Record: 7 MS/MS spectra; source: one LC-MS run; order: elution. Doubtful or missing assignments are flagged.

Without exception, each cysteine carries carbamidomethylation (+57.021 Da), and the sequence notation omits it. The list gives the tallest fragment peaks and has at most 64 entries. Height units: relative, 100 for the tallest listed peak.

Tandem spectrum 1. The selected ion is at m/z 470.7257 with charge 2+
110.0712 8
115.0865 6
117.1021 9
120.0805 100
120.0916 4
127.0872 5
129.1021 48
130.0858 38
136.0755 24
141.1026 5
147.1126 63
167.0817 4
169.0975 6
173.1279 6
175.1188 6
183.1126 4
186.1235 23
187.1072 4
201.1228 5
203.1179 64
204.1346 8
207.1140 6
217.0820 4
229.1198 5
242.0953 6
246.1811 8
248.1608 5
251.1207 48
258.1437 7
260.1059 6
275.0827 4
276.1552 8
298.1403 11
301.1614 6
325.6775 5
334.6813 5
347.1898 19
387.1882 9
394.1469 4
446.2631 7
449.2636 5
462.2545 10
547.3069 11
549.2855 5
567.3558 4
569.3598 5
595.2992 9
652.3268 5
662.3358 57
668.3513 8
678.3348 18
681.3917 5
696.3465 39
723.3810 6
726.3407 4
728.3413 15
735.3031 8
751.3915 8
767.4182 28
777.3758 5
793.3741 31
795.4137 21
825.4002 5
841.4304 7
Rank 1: FMDTVAEK, probability 99%
Share of listed intensity explained: 50% | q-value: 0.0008 | Source protein: Clusterin (Clu, Q06890) | Protein's organism: Mus musculus | Precursor neutral mass: 939.437 Da
Fragment annotation:
110.0712 8 unknown
115.0865 6 unknown
117.1021 9 unknown
120.0805 100 imm(F)
120.0916 4 unknown
127.0872 5 unknown
129.1021 48 y1-H2O
130.0858 38 y1-NH3
136.0755 24 unknown
141.1026 5 unknown
147.1126 63 y1
167.0817 4 unknown
169.0975 6 unknown
173.1279 6 internal TV-CO
175.1188 6 unknown
183.1126 4 internal TV-H2O
186.1235 23 unknown
187.1072 4 unknown
201.1228 5 internal TV
203.1179 64 unknown
204.1346 8 unknown
207.1140 6 unknown
217.0820 4 internal DT
229.1198 5 unknown
242.0953 6 unknown
246.1811 8 unknown
248.1608 5 unknown
251.1207 48 a2
258.1437 7 y2-H2O
260.1059 6 unknown
275.0827 4 unknown
276.1552 8 y2
298.1403 11 unknown
301.1614 6 unknown
325.6775 5 unknown
334.6813 5 unknown
347.1898 19 y3
387.1882 9 internal DTVA
394.1469 4 b3
446.2631 7 y4
449.2636 5 unknown
462.2545 10 unknown
547.3069 11 y5
549.2855 5 unknown
567.3558 4 unknown
569.3598 5 unknown
595.2992 9 unknown
652.3268 5 unknown
662.3358 57 y6
668.3513 8 unknown
678.3348 18 unknown
681.3917 5 unknown
696.3465 39 unknown
723.3810 6 unknown
726.3407 4 unknown
728.3413 15 unknown
735.3031 8 unknown
751.3915 8 unknown
767.4182 28 unknown
777.3758 5 unknown
793.3741 31 y7
795.4137 21 unknown
825.4002 5 unknown
841.4304 7 unknown

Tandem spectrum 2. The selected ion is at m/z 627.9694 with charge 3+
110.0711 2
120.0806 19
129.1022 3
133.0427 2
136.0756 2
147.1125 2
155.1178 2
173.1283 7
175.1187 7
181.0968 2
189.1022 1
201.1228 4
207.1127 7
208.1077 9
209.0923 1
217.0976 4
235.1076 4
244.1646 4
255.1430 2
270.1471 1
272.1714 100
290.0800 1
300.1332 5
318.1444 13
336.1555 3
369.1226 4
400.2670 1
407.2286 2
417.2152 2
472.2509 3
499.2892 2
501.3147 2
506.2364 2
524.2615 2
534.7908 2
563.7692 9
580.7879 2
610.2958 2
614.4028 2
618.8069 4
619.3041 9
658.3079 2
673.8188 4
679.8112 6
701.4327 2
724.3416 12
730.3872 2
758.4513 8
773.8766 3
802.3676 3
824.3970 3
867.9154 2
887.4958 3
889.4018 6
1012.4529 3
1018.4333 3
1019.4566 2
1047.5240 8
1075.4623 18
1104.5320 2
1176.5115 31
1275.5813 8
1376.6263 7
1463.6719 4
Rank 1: FSTVTGESGSADTVRDPR, probability 90%
Share of listed intensity explained: 50% | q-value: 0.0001 | Source protein: Catalase (Cat, P24270) | Protein's organism: Mus musculus | Precursor neutral mass: 1880.886 Da
Fragment annotation:
110.0711 2 unknown
120.0806 19 imm(F)
129.1022 3 unknown
133.0427 2 unknown
136.0756 2 unknown
147.1125 2 unknown
155.1178 2 unknown
173.1283 7 internal TV-CO
175.1187 7 y1
181.0968 2 unknown
189.1022 1 unknown
201.1228 4 internal TV
207.1127 7 a2
208.1077 9 unknown
209.0923 1 unknown
217.0976 4 b2-H2O
235.1076 4 b2
244.1646 4 unknown
255.1430 2 y2-NH3
270.1471 1 unknown
272.1714 100 y2
290.0800 1 unknown
300.1332 5 unknown
318.1444 13 b3-H2O
336.1555 3 b3
369.1226 4 unknown
400.2670 1 unknown
407.2286 2 unknown
417.2152 2 b4-H2O
472.2509 3 internal DTVR
499.2892 2 unknown
501.3147 2 unknown
506.2364 2 unknown
524.2615 2 unknown
534.7908 2 unknown
563.7692 9 unknown
580.7879 2 y11++
610.2958 2 unknown
614.4028 2 unknown
618.8069 4 unknown
619.3041 9 unknown
658.3079 2 unknown
673.8188 4 y13++
679.8112 6 unknown
701.4327 2 unknown
724.3416 12 y14++
730.3872 2 unknown
758.4513 8 unknown
773.8766 3 y15++
802.3676 3 unknown
824.3970 3 y16++
867.9154 2 y17++
887.4958 3 unknown
889.4018 6 unknown
1012.4529 3 unknown
1018.4333 3 unknown
1019.4566 2 unknown
1047.5240 8 unknown
1075.4623 18 unknown
1104.5320 2 unknown
1176.5115 31 unknown
1275.5813 8 unknown
1376.6263 7 unknown
1463.6719 4 unknown

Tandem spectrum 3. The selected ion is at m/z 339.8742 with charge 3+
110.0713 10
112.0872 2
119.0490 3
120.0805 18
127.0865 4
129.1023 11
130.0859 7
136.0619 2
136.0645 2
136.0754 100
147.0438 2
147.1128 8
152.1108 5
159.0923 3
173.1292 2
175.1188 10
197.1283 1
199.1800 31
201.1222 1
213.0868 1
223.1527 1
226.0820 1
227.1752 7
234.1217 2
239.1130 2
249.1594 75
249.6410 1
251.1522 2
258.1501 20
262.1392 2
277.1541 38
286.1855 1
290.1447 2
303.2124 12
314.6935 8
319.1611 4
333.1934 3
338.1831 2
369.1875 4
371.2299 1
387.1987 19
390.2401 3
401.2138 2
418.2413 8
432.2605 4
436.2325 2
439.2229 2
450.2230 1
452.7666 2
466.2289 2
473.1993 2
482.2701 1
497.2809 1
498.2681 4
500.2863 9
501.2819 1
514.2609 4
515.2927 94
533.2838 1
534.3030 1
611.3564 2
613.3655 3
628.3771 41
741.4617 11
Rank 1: IYLLPDRK, probability 99%
Share of listed intensity explained: 79% | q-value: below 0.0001 | Precursor neutral mass: 1016.601 Da
Fragment annotation:
110.0713 10 unknown
112.0872 2 imm(R-NH3)
119.0490 3 unknown
120.0805 18 unknown
127.0865 4 unknown
129.1023 11 y1-H2O
130.0859 7 y1-NH3
136.0619 2 unknown
136.0645 2 unknown
136.0754 100 imm(Y)
147.0438 2 unknown
147.1128 8 y1
152.1108 5 y2++
159.0923 3 unknown
173.1292 2 unknown
175.1188 10 unknown
197.1283 1 unknown
199.1800 31 internal LL-CO
201.1222 1 unknown
213.0868 1 internal PD
223.1527 1 unknown
226.0820 1 unknown
227.1752 7 internal LL
234.1217 2 unknown
239.1130 2 unknown
249.1594 75 a2
249.6410 1 unknown
251.1522 2 unknown
258.1501 20 y4++
262.1392 2 unknown
277.1541 38 b2
286.1855 1 y2-NH3
290.1447 2 unknown
303.2124 12 y2
314.6935 8 y5++
319.1611 4 unknown
333.1934 3 unknown
338.1831 2 unknown
369.1875 4 internal PDR
371.2299 1 y6++
387.1987 19 unknown
390.2401 3 b3
401.2138 2 y3-NH3
418.2413 8 y3
432.2605 4 unknown
436.2325 2 unknown
439.2229 2 unknown
450.2230 1 unknown
452.7666 2 y7++
466.2289 2 unknown
473.1993 2 unknown
482.2701 1 internal LPDR
497.2809 1 y4-H2O
498.2681 4 y4-NH3
500.2863 9 unknown
501.2819 1 unknown
514.2609 4 unknown
515.2927 94 y4
533.2838 1 unknown
534.3030 1 unknown
611.3564 2 y5-NH3
613.3655 3 unknown
628.3771 41 y5
741.4617 11 y6

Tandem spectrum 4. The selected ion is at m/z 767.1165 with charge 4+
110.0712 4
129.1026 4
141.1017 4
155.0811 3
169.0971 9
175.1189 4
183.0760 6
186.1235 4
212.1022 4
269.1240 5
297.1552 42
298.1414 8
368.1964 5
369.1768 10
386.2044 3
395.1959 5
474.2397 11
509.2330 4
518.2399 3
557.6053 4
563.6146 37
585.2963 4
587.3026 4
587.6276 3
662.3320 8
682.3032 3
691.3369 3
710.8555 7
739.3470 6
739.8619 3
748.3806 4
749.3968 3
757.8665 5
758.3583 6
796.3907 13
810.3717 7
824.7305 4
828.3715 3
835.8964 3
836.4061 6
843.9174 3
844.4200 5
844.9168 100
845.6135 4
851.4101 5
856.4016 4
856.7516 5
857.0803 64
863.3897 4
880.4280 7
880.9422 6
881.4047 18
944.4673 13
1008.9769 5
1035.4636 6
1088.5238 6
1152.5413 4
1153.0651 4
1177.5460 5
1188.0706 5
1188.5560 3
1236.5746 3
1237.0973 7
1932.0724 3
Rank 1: [Acetyl]-SAPAQPPAEGTEGAAPGGGPPGPPPNMTSNRR, probability 90%
Share of listed intensity explained: 70% | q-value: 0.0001 | Source protein: Vesicle-associated membrane protein 1 (Vamp1, Q62442) | Protein's organism: Mus musculus | Precursor neutral mass: 3064.437 Da
Fragment annotation:
110.0712 4 unknown
129.1026 4 unknown
141.1017 4 internal AP-CO
155.0811 3 internal PG
169.0971 9 internal AP
175.1189 4 y1
183.0760 6 b2-H2O
186.1235 4 unknown
212.1022 4 internal PN
269.1240 5 internal PGGG
297.1552 42 internal PAQ
298.1414 8 b3
368.1964 5 unknown
369.1768 10 b4
386.2044 3 unknown
395.1959 5 unknown
474.2397 11 y13+++
509.2330 4 unknown
518.2399 3 unknown
557.6053 4 unknown
563.6146 37 y17+++
585.2963 4 y10++
587.3026 4 y18+++
587.6276 3 unknown
662.3320 8 y12++
682.3032 3 unknown
691.3369 3 b7
710.8555 7 y13++
739.3470 6 unknown
739.8619 3 unknown
748.3806 4 unknown
749.3968 3 unknown
757.8665 5 unknown
758.3583 6 unknown
796.3907 13 y16++
810.3717 7 unknown
824.7305 4 y26+++
828.3715 3 unknown
835.8964 3 y17-H2O++
836.4061 6 y17-NH3++
843.9174 3 unknown
844.4200 5 unknown
844.9168 100 y17++
845.6135 4 unknown
851.4101 5 unknown
856.4016 4 unknown
856.7516 5 unknown
857.0803 64 y27+++
863.3897 4 unknown
880.4280 7 y18++
880.9422 6 unknown
881.4047 18 unknown
944.4673 13 y20++
1008.9769 5 y21++
1035.4636 6 unknown
1088.5238 6 unknown
1152.5413 4 y24++
1153.0651 4 unknown
1177.5460 5 unknown
1188.0706 5 y25++
1188.5560 3 unknown
1236.5746 3 y26++
1237.0973 7 unknown
1932.0724 3 unknown

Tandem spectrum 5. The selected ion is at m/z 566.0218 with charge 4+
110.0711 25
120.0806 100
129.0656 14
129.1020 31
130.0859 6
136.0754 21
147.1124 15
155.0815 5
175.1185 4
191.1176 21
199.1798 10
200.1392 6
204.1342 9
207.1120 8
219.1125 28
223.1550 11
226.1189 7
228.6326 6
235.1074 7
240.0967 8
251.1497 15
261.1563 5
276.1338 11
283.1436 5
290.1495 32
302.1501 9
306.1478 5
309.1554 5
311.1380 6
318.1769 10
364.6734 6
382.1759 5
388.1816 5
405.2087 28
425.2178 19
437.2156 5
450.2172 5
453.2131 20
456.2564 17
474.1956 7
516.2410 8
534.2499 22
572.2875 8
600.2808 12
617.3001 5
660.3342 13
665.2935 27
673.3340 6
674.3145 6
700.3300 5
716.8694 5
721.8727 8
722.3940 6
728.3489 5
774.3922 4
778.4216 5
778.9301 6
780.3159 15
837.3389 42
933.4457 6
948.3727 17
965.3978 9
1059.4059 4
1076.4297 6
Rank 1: DKDDLGPDRFSTLTDEPSPR, probability 60%
Precursor neutral mass: 2260.058 Da
Fragment annotation:
110.0711 25 unknown
120.0806 100 imm(F)
129.0656 14 unknown
129.1020 31 unknown
130.0859 6 unknown
136.0754 21 unknown
147.1124 15 unknown
155.0815 5 unknown
175.1185 4 y1
191.1176 21 unknown
199.1798 10 unknown
200.1392 6 unknown
204.1342 9 unknown
207.1120 8 unknown
219.1125 28 unknown
223.1550 11 unknown
226.1189 7 b2-H2O
228.6326 6 y4++
235.1074 7 unknown
240.0967 8 unknown
251.1497 15 unknown
261.1563 5 unknown
276.1338 11 unknown
283.1436 5 unknown
290.1495 32 unknown
302.1501 9 unknown
306.1478 5 unknown
309.1554 5 unknown
311.1380 6 unknown
318.1769 10 unknown
364.6734 6 unknown
382.1759 5 unknown
388.1816 5 unknown
405.2087 28 unknown
425.2178 19 unknown
437.2156 5 unknown
450.2172 5 unknown
453.2131 20 unknown
456.2564 17 y4
474.1956 7 unknown
516.2410 8 unknown
534.2499 22 unknown
572.2875 8 unknown
600.2808 12 unknown
617.3001 5 unknown
660.3342 13 unknown
665.2935 27 unknown
673.3340 6 unknown
674.3145 6 b12++
700.3300 5 y6
716.8694 5 unknown
721.8727 8 unknown
722.3940 6 unknown
728.3489 5 unknown
774.3922 4 unknown
778.4216 5 unknown
778.9301 6 unknown
780.3159 15 unknown
837.3389 42 unknown
933.4457 6 unknown
948.3727 17 unknown
965.3978 9 unknown
1059.4059 4 unknown
1076.4297 6 unknown
Likely interfering peptide: FAAYFQQGDMESNGK [z=3] - 147.1124 (y1); 204.1342 (y2); 219.1125 (b2); 290.1495 (b3); 318.1769 (y3); 405.2087 (y4); 453.2131 (b4); 534.2499 (y5); 600.2808 (b5); 665.2935 (y6); 837.3389 (y8); 965.3978 (y9)

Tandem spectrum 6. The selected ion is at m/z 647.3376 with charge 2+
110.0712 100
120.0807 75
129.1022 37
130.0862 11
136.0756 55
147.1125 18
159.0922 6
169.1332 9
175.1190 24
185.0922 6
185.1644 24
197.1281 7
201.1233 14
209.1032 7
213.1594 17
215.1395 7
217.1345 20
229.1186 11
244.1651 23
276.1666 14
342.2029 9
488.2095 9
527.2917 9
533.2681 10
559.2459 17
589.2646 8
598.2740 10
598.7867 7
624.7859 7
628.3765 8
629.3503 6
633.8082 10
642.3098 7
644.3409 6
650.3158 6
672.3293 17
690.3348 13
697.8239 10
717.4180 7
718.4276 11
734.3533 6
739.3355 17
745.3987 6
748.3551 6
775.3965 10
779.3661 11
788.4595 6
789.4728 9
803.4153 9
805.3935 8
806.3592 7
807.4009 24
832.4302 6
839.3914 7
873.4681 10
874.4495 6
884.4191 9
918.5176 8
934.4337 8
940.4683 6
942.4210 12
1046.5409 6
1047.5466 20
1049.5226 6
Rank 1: AGYLRSPSWTR, probability 90%
Share of listed intensity explained: 12% | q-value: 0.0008 | Source protein: Dysbindin domain-containing protein 1 (DBNDD1, Q9H9R9) | Protein's organism: Homo sapiens | Precursor neutral mass: 1292.661 Da
Fragment annotation:
110.0712 100 unknown
120.0807 75 unknown
129.1022 37 unknown
130.0862 11 unknown
136.0756 55 imm(Y)
147.1125 18 unknown
159.0922 6 imm(W)
169.1332 9 unknown
175.1190 24 y1
185.0922 6 unknown
185.1644 24 unknown
197.1281 7 unknown
201.1233 14 unknown
209.1032 7 unknown
213.1594 17 unknown
215.1395 7 unknown
217.1345 20 unknown
229.1186 11 unknown
244.1651 23 unknown
276.1666 14 y2
342.2029 9 unknown
488.2095 9 unknown
527.2917 9 unknown
533.2681 10 unknown
559.2459 17 unknown
589.2646 8 unknown
598.2740 10 unknown
598.7867 7 unknown
624.7859 7 unknown
628.3765 8 unknown
629.3503 6 unknown
633.8082 10 unknown
642.3098 7 unknown
644.3409 6 unknown
650.3158 6 unknown
672.3293 17 unknown
690.3348 13 unknown
697.8239 10 unknown
717.4180 7 unknown
718.4276 11 unknown
734.3533 6 unknown
739.3355 17 unknown
745.3987 6 b7
748.3551 6 unknown
775.3965 10 unknown
779.3661 11 unknown
788.4595 6 unknown
789.4728 9 unknown
803.4153 9 unknown
805.3935 8 unknown
806.3592 7 unknown
807.4009 24 unknown
832.4302 6 b8
839.3914 7 unknown
873.4681 10 unknown
874.4495 6 unknown
884.4191 9 unknown
918.5176 8 unknown
934.4337 8 unknown
940.4683 6 unknown
942.4210 12 unknown
1046.5409 6 unknown
1047.5466 20 unknown
1049.5226 6 unknown

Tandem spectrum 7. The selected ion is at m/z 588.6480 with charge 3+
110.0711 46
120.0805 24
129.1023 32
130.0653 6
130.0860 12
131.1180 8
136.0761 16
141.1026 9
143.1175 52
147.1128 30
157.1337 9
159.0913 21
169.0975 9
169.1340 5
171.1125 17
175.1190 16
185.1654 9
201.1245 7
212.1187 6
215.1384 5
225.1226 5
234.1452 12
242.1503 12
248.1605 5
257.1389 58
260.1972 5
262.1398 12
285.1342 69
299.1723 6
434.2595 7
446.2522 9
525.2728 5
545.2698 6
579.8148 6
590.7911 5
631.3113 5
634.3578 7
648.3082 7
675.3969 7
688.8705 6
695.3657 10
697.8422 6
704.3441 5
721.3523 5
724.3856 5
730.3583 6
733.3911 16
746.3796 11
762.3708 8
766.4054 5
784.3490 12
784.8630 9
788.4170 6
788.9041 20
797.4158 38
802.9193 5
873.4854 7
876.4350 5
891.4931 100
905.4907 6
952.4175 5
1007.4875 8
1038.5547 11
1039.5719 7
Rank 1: GLQERFQTEIQTVSK, probability 99%
Share of listed intensity explained: 33% | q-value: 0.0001 | Source protein: Aspartate--tRNA ligase, cytoplasmic (Dars1, Q922B2) | Protein's organism: Mus musculus | Precursor neutral mass: 1762.922 Da
Fragment annotation:
110.0711 46 unknown
120.0805 24 imm(F)
129.1023 32 y1-H2O
130.0653 6 unknown
130.0860 12 y1-NH3
131.1180 8 unknown
136.0761 16 unknown
141.1026 9 unknown
143.1175 52 a2
147.1128 30 y1
157.1337 9 unknown
159.0913 21 unknown
169.0975 9 unknown
169.1340 5 unknown
171.1125 17 b2
175.1190 16 unknown
185.1654 9 unknown
201.1245 7 unknown
212.1187 6 unknown
215.1384 5 unknown
225.1226 5 unknown
234.1452 12 y2
242.1503 12 unknown
248.1605 5 unknown
257.1389 58 unknown
260.1972 5 unknown
262.1398 12 unknown
285.1342 69 unknown
299.1723 6 b3
434.2595 7 y4
446.2522 9 unknown
525.2728 5 unknown
545.2698 6 b9++
579.8148 6 unknown
590.7911 5 unknown
631.3113 5 unknown
634.3578 7 unknown
648.3082 7 unknown
675.3969 7 y6
688.8705 6 unknown
695.3657 10 unknown
697.8422 6 unknown
704.3441 5 unknown
721.3523 5 unknown
724.3856 5 y12-H2O++
730.3583 6 unknown
733.3911 16 y12++
746.3796 11 unknown
762.3708 8 unknown
766.4054 5 unknown
784.3490 12 unknown
784.8630 9 unknown
788.4170 6 y13-H2O++
788.9041 20 y13-NH3++
797.4158 38 y13++
802.9193 5 unknown
873.4854 7 unknown
876.4350 5 unknown
891.4931 100 unknown
905.4907 6 y8
952.4175 5 unknown
1007.4875 8 unknown
1038.5547 11 unknown
1039.5719 7 unknown

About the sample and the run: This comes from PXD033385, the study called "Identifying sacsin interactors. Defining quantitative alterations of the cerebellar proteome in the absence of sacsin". Species in the dataset: Homo sapiens and Mus musculus. Proteins were subjected to digestion with trypsin. Precursors were fragmented using HCD.